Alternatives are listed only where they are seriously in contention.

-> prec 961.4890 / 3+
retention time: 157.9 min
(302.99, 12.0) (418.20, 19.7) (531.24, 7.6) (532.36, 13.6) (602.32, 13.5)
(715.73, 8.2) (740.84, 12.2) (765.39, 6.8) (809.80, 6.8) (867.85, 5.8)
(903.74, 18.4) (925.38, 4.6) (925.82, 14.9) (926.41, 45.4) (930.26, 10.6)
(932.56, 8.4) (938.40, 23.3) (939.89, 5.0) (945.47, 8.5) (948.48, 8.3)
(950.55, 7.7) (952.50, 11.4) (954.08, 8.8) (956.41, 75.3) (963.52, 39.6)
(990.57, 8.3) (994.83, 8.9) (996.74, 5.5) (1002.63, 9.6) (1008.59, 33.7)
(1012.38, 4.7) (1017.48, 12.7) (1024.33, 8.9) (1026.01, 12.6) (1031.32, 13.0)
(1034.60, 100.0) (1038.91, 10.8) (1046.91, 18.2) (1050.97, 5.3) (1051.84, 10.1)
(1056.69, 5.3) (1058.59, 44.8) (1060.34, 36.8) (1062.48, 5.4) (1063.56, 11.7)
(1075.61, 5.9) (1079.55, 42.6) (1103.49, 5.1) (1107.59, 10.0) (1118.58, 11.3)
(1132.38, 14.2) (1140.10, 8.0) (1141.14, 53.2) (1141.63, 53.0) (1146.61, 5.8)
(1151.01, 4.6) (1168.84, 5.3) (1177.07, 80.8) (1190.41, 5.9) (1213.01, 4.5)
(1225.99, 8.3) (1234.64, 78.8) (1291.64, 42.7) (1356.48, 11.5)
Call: AVHNVISEIAPAVQGMDAADQYALDQR
Match probability: 0.99
Formula: C123H196N36O42S; Calculated monoisotopic mass: 2881.4029 Da; Mass error: +14.7 ppm; Intensity explained: 37%; Cleavages seen: 10 of 26; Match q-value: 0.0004; Protein match: Enolase (eno, S7TZR4); Position in protein: 67-93; Observed mass: 2881.445 Da
Ions assigned:
- 1034.60: b10
- 1177.07: b23^2
- 1141.14: b22^2
- 1079.55: y9
- 963.52: b9
- 1008.59: y8
- 418.20: y3
- 602.32: y5
- 1017.48: y19^2 or b10-NH3
- 1356.48: y25^2
- 945.47: b9-H2O
- 990.57: y8-H2O
- 715.73: b14^2
- 531.24: y4
- 765.39: y6
- 1062.48: y9-NH3

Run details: The sample analysed here came from Desulfococcus multivorans DSM 2059. Proteogenomic study of how Desulfobacteraceae sulfate-reducing bacteria achieve nutritional versatility. Desulfococcus multivorans 1be1 was grown on many single substrates (17 conditions), and whole-cell soluble proteomes from three biological replicates per substrate were profiled by shotgun LC-MS/MS to find substrate-specific and constitutive proteins. The protein sample was treated with trypsin for digestion. Measurements were performed with Bruker Daltonics amaZon series as the instrument. Fragments were measured at unit resolution, so match them within 0.5 m/z.